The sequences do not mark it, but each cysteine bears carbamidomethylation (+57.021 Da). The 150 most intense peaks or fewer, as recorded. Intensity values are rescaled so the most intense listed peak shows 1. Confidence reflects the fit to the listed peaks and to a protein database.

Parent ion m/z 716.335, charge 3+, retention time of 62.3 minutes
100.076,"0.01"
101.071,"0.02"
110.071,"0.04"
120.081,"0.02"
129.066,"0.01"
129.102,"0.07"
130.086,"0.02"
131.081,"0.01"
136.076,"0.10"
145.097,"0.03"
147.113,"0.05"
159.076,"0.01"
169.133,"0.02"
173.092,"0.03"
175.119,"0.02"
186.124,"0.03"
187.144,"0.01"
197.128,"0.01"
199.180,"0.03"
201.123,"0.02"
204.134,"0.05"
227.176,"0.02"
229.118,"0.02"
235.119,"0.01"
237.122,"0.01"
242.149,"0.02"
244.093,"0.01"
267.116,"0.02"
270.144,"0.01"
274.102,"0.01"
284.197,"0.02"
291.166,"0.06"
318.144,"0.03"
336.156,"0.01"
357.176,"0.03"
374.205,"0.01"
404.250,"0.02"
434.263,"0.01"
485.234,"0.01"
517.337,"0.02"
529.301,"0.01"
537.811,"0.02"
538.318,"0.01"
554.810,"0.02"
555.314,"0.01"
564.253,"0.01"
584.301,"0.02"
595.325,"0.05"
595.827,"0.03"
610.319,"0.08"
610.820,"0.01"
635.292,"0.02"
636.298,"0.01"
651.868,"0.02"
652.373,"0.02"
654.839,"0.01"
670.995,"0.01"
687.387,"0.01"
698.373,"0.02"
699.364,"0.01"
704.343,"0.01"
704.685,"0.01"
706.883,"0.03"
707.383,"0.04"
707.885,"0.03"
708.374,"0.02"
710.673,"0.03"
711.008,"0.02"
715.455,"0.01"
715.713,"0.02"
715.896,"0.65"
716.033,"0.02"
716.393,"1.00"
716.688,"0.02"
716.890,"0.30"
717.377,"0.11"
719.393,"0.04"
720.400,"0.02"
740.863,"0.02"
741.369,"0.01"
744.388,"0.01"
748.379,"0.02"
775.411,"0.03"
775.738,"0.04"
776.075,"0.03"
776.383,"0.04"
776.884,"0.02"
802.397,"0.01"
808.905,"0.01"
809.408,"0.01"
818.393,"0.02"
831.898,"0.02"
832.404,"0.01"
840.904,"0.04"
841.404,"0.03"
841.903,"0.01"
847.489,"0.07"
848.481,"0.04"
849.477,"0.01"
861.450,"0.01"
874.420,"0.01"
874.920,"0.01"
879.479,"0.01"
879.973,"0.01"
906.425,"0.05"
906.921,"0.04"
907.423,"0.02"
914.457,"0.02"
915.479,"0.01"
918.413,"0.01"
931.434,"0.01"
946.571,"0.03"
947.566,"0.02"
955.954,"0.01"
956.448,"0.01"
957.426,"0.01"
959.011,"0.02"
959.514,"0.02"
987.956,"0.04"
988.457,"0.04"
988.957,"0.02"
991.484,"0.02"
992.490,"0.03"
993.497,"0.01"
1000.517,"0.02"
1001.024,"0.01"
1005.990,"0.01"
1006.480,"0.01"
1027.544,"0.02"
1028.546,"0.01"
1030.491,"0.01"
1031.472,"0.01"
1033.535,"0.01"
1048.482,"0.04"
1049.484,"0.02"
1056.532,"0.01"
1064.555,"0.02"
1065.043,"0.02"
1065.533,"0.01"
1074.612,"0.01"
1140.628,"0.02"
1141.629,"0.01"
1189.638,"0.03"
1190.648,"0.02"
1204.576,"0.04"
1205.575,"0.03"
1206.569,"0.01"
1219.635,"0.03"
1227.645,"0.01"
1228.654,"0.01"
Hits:
1. ATYMEAGDM[Oxidation]KEEDIISTVK, very strong
Modified residues: oxidation on M9 | Theoretical neutral mass: 2145.9810 Da | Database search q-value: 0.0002 | Precursor neutral mass: 2145.983 Da | Order not shown by the fragments: A1-T2, G7-D8, M9-K10, E11-I15, S16-V18
Identified fragments: 147.113 y1, 434.263 y4, 1033.535 y9, 654.839 y11^2+, 740.863 y13^2+, 776.383 y14^2+, 840.904 y15^2+, 906.425 y16^2+, 987.956 y17^2+, 173.092 b2, 336.156 b3, 129.102 y1-18, 130.086 y1-17, 744.388 y14-64^2+, 808.905 y15-64^2+, 831.898 y15-18^2+, 874.420 y16-64^2+, 955.954 y17-64^2+, 318.144 b3-18, 145.097 a2, 244.093 int(AGD), 136.076 immonium Y, 741.369 y13^2+ 13C, 776.884 y14^2+ 13C, 809.408 y15-64^2+ 13C, 832.404 y15-18^2+ 13C, 841.404 y15^2+ 13C, 841.903 y15^2+ 13C2, 874.920 y16-64^2+ 13C, 906.921 y16^2+ 13C, 907.423 y16^2+ 13C2, 956.448 y17-64^2+ 13C, 988.457 y17^2+ 13C, 988.957 y17^2+ 13C2

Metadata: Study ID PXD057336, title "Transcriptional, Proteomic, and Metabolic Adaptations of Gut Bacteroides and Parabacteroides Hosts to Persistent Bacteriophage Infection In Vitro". Protease used: trypsin. The peptide ions were fragmented by HCD; the mass spectrometer was Orbitrap Exploris 480.